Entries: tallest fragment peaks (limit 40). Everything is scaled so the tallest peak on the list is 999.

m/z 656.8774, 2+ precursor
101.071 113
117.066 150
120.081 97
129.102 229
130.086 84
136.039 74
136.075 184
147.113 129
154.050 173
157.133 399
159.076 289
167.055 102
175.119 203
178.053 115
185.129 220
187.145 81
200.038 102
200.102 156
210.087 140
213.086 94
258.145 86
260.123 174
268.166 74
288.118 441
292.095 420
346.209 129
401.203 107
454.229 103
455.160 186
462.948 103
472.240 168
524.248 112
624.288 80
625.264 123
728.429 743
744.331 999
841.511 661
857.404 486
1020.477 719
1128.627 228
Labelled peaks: 147.11 y1 +K, 346.21 y3 +AQ, 728.43 y7, 841.51 y8 +I, 1128.63 y10 +TE[+57.0215], 185.13 b2 +AI, 472.24 b4 +TE[+57.0215], 129.10 y1-H2O, 130.09 y1-NH3, 258.15 y2-NH3, 268.17 b3-H2O, 454.23 b4-H2O, 157.13 a2, 401.20 int(ITE[+57.0215]), 101.07 Q immonium
Hits:
#1 AITE[+57.0215]IAPTIAQK (40%)
Precursor neutral mass: 1311.740 Da

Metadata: Sample origin: Flavobacterium johnsoniae. The sample: strain: CJ1827 (streptomycin-resistant derivative of ATCC 17061); material: cell lysate; medium: Casitone Yeast Extract (CYE); extract: anti-GFP co-immunoprecipitation after DSSO cross-linking. Digestion enzyme: trypsin. Recorded on Q Exactive Plus. The software merged each recognised isotope cluster into one peak at charge 1.